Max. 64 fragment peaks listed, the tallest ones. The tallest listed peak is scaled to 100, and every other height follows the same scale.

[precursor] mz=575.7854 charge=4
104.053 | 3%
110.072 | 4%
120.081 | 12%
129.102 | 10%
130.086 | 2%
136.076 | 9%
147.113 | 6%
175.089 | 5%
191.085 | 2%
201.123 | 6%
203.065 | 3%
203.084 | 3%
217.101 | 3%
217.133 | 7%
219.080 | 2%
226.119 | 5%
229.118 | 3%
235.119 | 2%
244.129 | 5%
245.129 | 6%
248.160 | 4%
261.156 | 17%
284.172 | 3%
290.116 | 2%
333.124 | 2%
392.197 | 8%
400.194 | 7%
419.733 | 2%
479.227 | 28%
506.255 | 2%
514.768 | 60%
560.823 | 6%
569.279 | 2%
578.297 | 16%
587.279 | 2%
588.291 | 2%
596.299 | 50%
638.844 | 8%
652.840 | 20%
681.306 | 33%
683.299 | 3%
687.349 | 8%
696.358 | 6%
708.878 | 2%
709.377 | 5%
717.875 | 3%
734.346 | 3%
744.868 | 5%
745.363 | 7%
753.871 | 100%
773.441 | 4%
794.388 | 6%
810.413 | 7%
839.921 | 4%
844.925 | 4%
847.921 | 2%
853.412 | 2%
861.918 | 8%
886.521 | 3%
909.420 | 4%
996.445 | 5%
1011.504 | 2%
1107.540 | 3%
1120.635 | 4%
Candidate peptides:
1. NREPRFLDYLSDLCVSMNK (near certain, 99%)
Modifications: none
Elemental formula: C99H158N28O31S2
Bonds covered: 12 of 18
Neutral mass: 2299.112 Da
Peaks accounted for:
104.053 | 3% "M immonium"
110.072 | 4% "none"
120.081 | 12% "F immonium"
129.102 | 10% "y1-H2O"
130.086 | 2% "y1-NH3"
136.076 | 9% "Y immonium"
147.113 | 6% "y1"
175.089 | 5% "internal CV-CO"
191.085 | 2% "internal SM-CO"
201.123 | 6% "internal LS"
203.065 | 3% "internal SD"
203.084 | 3% "internal CV"
217.101 | 3% "internal LC"
217.133 | 7% "none"
219.080 | 2% "internal SM"
226.119 | 5% "none"
229.118 | 3% "internal LD"
235.119 | 2% "none"
244.129 | 5% "y2-NH3"
245.129 | 6% "none"
248.160 | 4% "none"
261.156 | 17% "y2"
284.172 | 3% "none"
290.116 | 2% "internal CVS"
333.124 | 2% "internal SMN"
392.197 | 8% "y3"
400.194 | 7% "b3"
419.733 | 2% "none"
479.227 | 28% "y4"
506.255 | 2% "b8-NH3²⁺"
514.768 | 60% "b8²⁺"
560.823 | 6% "none"
569.279 | 2% "none"
578.297 | 16% "y5"
587.279 | 2% "none"
588.291 | 2% "none"
596.299 | 50% "b9²⁺"
638.844 | 8% "none"
652.840 | 20% "b10²⁺"
681.306 | 33% "y6"
683.299 | 3% "none"
687.349 | 8% "b11-H2O²⁺"
696.358 | 6% "b11²⁺"
708.878 | 2% "none"
709.377 | 5% "none"
717.875 | 3% "none"
734.346 | 3% "none"
744.868 | 5% "b12-H2O²⁺"
745.363 | 7% "b12-NH3²⁺"
753.871 | 100% "b12²⁺"
773.441 | 4% "none"
794.388 | 6% "y7"
810.413 | 7% "b13²⁺"
839.921 | 4% "none"
844.925 | 4% "none"
847.921 | 2% "none"
853.412 | 2% "b14-NH3²⁺"
861.918 | 8% "b14²⁺"
886.521 | 3% "none"
909.420 | 4% "y8"
996.445 | 5% "y9"
1011.504 | 2% "b8-NH3"
1107.540 | 3% "none"
1120.635 | 4% "none"

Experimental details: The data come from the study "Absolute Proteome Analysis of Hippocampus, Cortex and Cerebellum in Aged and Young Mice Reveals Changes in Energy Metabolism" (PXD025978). The sample was obtained from Mus musculus. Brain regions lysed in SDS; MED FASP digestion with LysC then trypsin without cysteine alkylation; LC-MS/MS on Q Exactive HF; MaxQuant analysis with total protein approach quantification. Conditions of this sample: strain: C57BL/10J; extract: SDS lysate, MED FASP LysC and trypsin digest. The proteins were cleaved with trypsin. These are HCD spectra acquired on Q Exactive HF.